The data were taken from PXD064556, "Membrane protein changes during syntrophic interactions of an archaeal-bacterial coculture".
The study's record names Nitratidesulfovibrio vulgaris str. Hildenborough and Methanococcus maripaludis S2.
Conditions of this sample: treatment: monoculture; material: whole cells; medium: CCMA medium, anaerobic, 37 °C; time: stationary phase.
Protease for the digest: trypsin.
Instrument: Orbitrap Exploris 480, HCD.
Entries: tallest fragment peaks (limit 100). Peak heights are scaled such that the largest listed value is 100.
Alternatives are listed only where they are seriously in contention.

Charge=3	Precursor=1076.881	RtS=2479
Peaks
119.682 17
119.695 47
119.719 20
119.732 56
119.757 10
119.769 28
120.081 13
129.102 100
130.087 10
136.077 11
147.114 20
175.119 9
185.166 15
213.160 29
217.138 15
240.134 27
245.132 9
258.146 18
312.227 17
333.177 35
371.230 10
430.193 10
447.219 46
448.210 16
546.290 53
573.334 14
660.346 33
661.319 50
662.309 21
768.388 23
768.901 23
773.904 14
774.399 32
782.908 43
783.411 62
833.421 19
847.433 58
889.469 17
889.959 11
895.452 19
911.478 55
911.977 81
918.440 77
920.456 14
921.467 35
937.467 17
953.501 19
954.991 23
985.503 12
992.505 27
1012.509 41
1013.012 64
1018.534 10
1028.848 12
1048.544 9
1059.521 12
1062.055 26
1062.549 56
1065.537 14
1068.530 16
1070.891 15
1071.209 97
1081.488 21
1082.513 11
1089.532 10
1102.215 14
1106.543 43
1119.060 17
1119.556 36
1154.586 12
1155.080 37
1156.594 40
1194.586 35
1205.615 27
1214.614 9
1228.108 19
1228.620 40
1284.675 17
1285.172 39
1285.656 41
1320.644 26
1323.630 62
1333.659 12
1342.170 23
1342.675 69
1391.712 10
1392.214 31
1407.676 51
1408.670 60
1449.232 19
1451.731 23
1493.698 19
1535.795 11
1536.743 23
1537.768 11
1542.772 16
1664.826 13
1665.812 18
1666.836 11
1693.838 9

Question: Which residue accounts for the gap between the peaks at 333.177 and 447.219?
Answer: The gap equals 114.042 and corresponds to asparagine (N), which has a residue mass of 114.043.

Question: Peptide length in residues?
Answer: The peptide has 28 residues.

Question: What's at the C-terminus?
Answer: Lysine, written K.

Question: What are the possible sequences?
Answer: MITDRVSDYLEKIEKSDVNAFIDVNGEK
Estimated probability: 0.99

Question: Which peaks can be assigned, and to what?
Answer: y1 at 147.114, y3 at 333.177, y4 at 447.219, y5 at 546.290, y6 at 661.319, y7 at 774.399, y8 at 921.467, y9 at 992.505, y10 at 1106.543, y11 at 1205.615, y12 at 1320.644, y13 at 1407.676, y14 at 1535.795, y14^2 at 768.388, y15 at 1664.826, y16^2 at 889.469, y17^2 at 953.501, b2 at 245.132, b8 at 918.440, b9 at 1081.488, b10 at 1194.586, b11 at 1323.630, b11^2 at 662.309, b12 at 1451.731, b13^2 at 782.908, b14 at 1693.838, b14^2 at 847.433, b15^2 at 911.478, b16^2 at 954.991, b17^2 at 1012.509, b18^2 at 1062.055, b19^2 at 1119.060, b20^2 at 1154.586, b21^2 at 1228.108, b22^2 at 1284.675, b23^2 at 1342.170, b24^2 at 1391.712, y1-18 at 129.102, y1-17 at 130.087, y2-18 at 258.146, y4-17 at 430.193, y10-17 at 1089.532, b13-18^2 at 773.904, b23-17^2 at 1333.659, a2 at 217.138, precursor-18^3 at 1070.891, precursor-17^3 at 1071.209, internal LEK at 371.230, immonium F at 120.081, immonium Y at 136.077, b13^2 iso1 at 783.411, b15^2 iso1 at 911.977, b17^2 iso1 at 1013.012, b18^2 iso1 at 1062.549, b19^2 iso1 at 1119.556, b21^2 iso1 at 1228.620, b22^2 iso1 at 1285.172, b23^2 iso1 at 1342.675, b24^2 iso1 at 1392.214, y13 iso1 at 1408.670

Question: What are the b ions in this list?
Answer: b2, b8, b9, b10, b11, b12, b13, b14, b15, b16, b17, b18, b19, b20, b21, b22, b23 and b24.

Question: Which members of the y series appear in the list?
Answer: y1, y3, y4, y5, y6, y7, y8, y9, y10, y11, y12, y13, y14, y15, y16 and y17.